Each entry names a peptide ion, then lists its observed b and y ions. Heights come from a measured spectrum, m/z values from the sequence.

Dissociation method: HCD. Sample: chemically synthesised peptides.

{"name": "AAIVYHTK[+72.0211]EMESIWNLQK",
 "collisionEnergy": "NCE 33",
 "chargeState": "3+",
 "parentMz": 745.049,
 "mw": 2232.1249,
 "mz": [143.0815, 147.1128, 256.1656, 275.1714, 355.2340, 388.2554, 502.2984, 688.3777, 739.3714, 801.4617, 858.4247, 888.4938, 923.4456, 939.9564, 989.4906, 1017.5364, 1044.0170, 1085.5626, 1148.5769, 1216.6030, 1277.6195, 1432.6777, 1578.7832],
 "rel": [3323, 7192, 4109, 2795, 1240, 3035, 3464, 10000, 2820, 1460, 3354, 5947, 1099, 2059, 1346, 3870, 1236, 9014, 1541, 1573, 1600, 2404, 2588],
 "ion": ["b2", "y1", "b3", "y2", "b4", "y3", "y4", "y5", "y11 2+", "y6", "y13 2+", "y7", "b15 2+", "y14 2+", "y15 2+", "y8", "b17 2+", "b9", "y9", "b10", "y10", "b12", "y12"]}

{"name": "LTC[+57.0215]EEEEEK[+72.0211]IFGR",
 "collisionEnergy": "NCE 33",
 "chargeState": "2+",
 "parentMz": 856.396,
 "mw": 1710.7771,
 "mz": [175.1190, 215.1390, 232.1404, 379.2088, 492.2929, 692.4090, 821.4516, 950.4942, 1079.5367, 1208.5793, 1337.6219],
 "rel": [4683, 2311, 7896, 10000, 5527, 4885, 6675, 7490, 7515, 8354, 7534],
 "ion": ["y1", "b2", "y2", "y3", "y4", "y5", "y6", "y7", "y8", "y9", "y10"]}

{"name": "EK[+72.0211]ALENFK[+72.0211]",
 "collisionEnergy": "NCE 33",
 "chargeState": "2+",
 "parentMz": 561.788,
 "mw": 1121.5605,
 "mz": [219.1339, 330.1660, 401.2031, 480.2453, 497.2662, 514.2871, 609.2878, 993.5251],
 "rel": [98, 1305, 1074, 7241, 502, 92, 10000, 1910],
 "ion": ["y1", "b2", "b3", "y3", "y7 2+", "b4", "y4", "y7"]}

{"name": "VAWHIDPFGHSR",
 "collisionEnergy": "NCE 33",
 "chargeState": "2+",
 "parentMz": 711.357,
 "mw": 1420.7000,
 "mz": [171.1128, 175.1190, 262.1510, 350.6799, 357.1921, 399.2099, 456.2314, 464.7354, 494.2510, 533.2649, 603.2997, 607.3351, 626.3045, 661.8231, 700.3525, 722.3621, 815.3795, 928.4636, 1065.5225, 1160.5636, 1251.6018],
 "rel": [181, 699, 210, 102, 142, 162, 303, 79, 1521, 2634, 144, 452, 857, 436, 10000, 875, 3762, 3352, 1416, 227, 196],
 "ion": ["b2", "y1", "y2", "y6 2+", "b3", "y3", "y4", "y8 2+", "b4", "y9 2+", "y5", "b5", "y10 2+", "y11 2+", "y6", "b6", "y7", "y8", "y9", "b10", "y10"]}

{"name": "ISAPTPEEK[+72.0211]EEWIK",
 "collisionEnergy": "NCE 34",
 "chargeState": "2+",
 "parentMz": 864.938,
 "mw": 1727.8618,
 "mz": [147.1128, 201.1234, 260.1969, 369.2133, 446.2762, 575.3188, 630.3113, 680.8352, 704.3614, 729.3616, 764.8801, 904.4775, 1033.5200, 1162.5626, 1259.6154, 1360.6631, 1457.7158, 1528.7529, 1615.7850],
 "rel": [1821, 1025, 1012, 196, 923, 1047, 7925, 806, 996, 818, 759, 1332, 2017, 1305, 10000, 1743, 2568, 273, 350],
 "ion": ["y1", "b2", "y2", "b4", "y3", "y4", "y9 2+", "y10 2+", "y5", "y11 2+", "y12 2+", "y6", "y7", "y8", "y9", "y10", "y11", "y12", "y13"]}

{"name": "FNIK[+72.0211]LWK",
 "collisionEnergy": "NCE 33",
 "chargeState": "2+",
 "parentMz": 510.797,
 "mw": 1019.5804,
 "mz": [147.1128, 262.1186, 333.1921, 375.2027, 380.2418, 446.2762, 646.3923, 759.4763, 873.5193],
 "rel": [5439, 10000, 9556, 2080, 745, 5005, 8110, 8062, 6016],
 "ion": ["y1", "b2", "y2", "b3", "y5 2+", "y3", "y4", "y5", "y6"]}

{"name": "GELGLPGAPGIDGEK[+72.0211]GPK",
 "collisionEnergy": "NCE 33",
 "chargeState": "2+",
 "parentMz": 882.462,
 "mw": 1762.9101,
 "mz": [147.1128, 187.0713, 244.1656, 300.1554, 357.1768, 470.2609, 501.3031, 567.3137, 695.3723, 1464.7693],
 "rel": [10000, 1545, 2434, 3333, 5586, 1350, 1187, 3506, 1974, 1943],
 "ion": ["y1", "b2", "y2", "b3", "b4", "b5", "y4", "b6", "b8", "y15"]}

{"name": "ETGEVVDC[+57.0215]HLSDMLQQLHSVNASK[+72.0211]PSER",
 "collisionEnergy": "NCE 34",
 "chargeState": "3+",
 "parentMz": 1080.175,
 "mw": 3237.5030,
 "mz": [175.1190, 288.1190, 417.1616, 488.2463, 960.4745, 1059.5430, 1146.5750, 1283.6339],
 "rel": [10000, 2610, 2551, 6548, 4348, 6406, 9370, 9175],
 "ion": ["y1", "b3", "b4", "y4", "y8", "y9", "y10", "y11"]}